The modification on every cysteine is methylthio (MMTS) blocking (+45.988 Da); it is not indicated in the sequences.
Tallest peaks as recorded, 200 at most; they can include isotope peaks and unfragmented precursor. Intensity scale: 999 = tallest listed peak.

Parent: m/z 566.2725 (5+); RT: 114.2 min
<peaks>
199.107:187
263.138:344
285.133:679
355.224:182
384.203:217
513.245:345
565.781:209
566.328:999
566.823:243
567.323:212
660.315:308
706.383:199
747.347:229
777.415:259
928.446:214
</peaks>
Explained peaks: 285.133 b2; 513.245 b4; 660.315 b5; 747.347 b6; 384.203 b3
Sequence: FHVEFSPEDYENEKRPEFGTTLR, 0.60; else anything else, 0.40
Neutral mass: 2826.326 Da

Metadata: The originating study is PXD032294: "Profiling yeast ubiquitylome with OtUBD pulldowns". The sample was taken from Saccharomyces cerevisiae. Proteins were proteolysed with trypsin. The instrument in this experiment was Q Exactive.